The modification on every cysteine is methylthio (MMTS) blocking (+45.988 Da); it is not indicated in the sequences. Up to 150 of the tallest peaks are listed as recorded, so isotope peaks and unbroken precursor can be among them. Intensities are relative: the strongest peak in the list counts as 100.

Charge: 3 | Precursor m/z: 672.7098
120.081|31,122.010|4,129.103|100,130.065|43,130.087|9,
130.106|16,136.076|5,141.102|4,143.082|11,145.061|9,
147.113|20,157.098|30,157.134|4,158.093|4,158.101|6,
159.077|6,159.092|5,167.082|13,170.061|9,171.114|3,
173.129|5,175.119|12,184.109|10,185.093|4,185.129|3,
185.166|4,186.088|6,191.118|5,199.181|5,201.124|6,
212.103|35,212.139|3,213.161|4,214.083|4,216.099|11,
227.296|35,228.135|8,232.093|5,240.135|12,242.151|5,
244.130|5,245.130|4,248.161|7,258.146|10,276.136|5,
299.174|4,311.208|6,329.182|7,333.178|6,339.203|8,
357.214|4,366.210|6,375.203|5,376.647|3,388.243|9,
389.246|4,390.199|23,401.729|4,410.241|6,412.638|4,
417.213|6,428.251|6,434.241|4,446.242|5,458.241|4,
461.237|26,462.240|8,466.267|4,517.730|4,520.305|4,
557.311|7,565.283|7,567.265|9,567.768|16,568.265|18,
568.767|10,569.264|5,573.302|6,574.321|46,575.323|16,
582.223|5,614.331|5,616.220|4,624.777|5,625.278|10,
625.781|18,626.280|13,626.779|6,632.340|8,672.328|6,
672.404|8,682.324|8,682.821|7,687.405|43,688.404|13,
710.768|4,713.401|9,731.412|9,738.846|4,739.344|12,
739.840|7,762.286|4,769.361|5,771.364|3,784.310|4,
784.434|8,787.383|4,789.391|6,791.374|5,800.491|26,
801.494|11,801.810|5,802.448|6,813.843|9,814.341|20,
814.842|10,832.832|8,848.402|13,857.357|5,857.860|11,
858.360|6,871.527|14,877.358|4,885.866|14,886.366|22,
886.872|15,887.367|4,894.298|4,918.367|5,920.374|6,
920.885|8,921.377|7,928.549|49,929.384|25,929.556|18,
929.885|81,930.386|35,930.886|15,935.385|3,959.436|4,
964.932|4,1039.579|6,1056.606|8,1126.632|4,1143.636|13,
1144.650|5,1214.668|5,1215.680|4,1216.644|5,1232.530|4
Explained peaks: Imm-F = 120.081 | a2 = 129.103 | y1-17 = 130.087 | a2+i = 130.106 | internal-AA = 143.082 | y1 = 147.113 | b2 = 157.098 | internal-AL-28 = 157.134 | internal-QG-28 = 158.093 | b2+i = 158.101 | internal-GT = 159.077 | internal-VA = 171.114 | internal-TV-28 = 173.129 | internal-AL = 185.129 | internal-QG = 186.088 | internal-TV = 201.124 | internal-SQ = 216.099 | internal-GVA = 228.135 | b3-18 = 240.135 | internal-VAA = 242.151 | b3 = 258.146 | internal-AFG = 276.136 | internal-GVAA = 299.174 | internal-GTVA = 329.182 | y3 = 333.178 | b4-18 = 339.203 | b4 = 357.214 | internal-VAFG = 375.203 | y4 = 390.199 | b5-18 = 410.241 | b5 = 428.251 | y5 = 461.237 | y5+i = 462.240 | b6-18 = 557.311 | y6 = 574.321 | y6+i = 575.323 | b7-18 = 614.331 | b7 = 632.340 | y7 = 687.405 | y7+i = 688.404 | b8-18 = 713.401 | b8 = 731.412 | b9-18 = 784.434 | y8 = 800.491 | y8+i = 801.494 | b9 = 802.448 | y9 = 871.527 | y10 = 928.549 | y10+i = 929.556 | y11-17 = 1039.579 | y11 = 1056.606 | y12 = 1143.636 | y13 = 1214.668 | y13+i = 1215.680 | b14 = 1216.644
Best candidate: VGTVAFGVAASQGALLLAGGEK
Match probability: 0.99
Could also be: none in contention
Modifications: none; Theoretical neutral mass: 2015.1051 Da; Matched intensity: 46%; Backbone bonds with an ion: 18 of 21; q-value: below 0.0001; Observed mass: 2015.108 Da

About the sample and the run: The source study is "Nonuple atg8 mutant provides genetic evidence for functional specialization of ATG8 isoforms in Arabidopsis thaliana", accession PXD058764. The material is from Arabidopsis thaliana. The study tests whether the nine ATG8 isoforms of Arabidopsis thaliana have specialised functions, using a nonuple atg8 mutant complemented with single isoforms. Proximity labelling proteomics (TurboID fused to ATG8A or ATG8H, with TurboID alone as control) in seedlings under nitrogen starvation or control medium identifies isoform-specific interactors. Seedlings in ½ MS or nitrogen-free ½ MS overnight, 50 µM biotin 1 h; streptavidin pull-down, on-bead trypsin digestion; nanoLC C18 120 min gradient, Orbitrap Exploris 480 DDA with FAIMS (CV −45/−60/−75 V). Sample details: strain: Col-0; material: seedlings, 7-day-old; extract: streptavidin pull-down of biotinylated proteins, on-bead trypsin digest. Enzymatic digestion was performed using trypsin. Acquired on Orbitrap Exploris 480 with HCD.